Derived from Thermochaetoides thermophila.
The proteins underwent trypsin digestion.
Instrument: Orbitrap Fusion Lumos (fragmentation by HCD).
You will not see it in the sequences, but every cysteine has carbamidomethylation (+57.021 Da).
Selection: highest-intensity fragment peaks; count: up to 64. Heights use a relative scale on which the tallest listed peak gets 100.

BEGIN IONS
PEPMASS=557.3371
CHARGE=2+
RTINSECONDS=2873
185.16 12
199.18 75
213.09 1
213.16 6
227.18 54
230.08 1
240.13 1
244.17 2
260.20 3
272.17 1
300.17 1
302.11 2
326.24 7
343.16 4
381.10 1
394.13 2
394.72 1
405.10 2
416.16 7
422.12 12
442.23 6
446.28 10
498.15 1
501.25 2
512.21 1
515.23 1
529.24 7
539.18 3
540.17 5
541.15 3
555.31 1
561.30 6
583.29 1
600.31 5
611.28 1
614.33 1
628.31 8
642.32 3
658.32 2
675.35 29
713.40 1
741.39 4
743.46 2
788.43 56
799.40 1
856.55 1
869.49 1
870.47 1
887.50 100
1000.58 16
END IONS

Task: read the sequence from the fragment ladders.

Given a precursor m/z of 557.3371 and a charge of 2+, the neutral mass equals 1112.660 Da.

Take water plus a proton (19.018) as the start and read the y series from the C-terminus:
y2 260.20: +241.18 = possibly K + L/I
y3 446.28: +186.08 = W
y4 561.30: +115.02 = D
y5 675.35: +114.05 = N
y6 788.43: +113.08 = L/I
y7 887.50: +99.07 = V
y8 1000.58: +113.08 = L/I
The gap from the last y ion to the whole peptide (MH+) is 113.09, which corresponds to L/I

b series, N-terminal residue first, counted from a proton (1.007):
b2 227.18: +226.17 = perhaps L/I + L/I
b3 326.24: +99.06 = V

Sequence with mass gaps: LLVLNDW[241.18]. Mass does not tell L from I, so L stands for either.

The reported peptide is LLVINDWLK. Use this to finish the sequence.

LK weighs 241.179, for the gap of 241.18.
Total: 1112.659 Da calculated, 1112.660 Da from the precursor.

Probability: 99%
Interpreted peaks:
- int. LV-CO, 185.16
- a2, 199.18
- int. LV, 213.16
- b2, 227.18
- int. ND, 230.08
- y2, 260.20
- int. WL-CO, 272.17
- int. WL, 300.17
- int. DW, 302.11
- b3, 326.24
- int. IND, 343.16
- y6²⁺, 394.72
- int. NDW, 416.16
- int. VIND, 442.23
- y3, 446.28
- int. INDW, 529.24
- y4, 561.30
- y5-NH3, 658.32
- y5, 675.35
- y6, 788.43
- y7-H2O, 869.49
- y7-NH3, 870.47
- y7, 887.50
- y8, 1000.58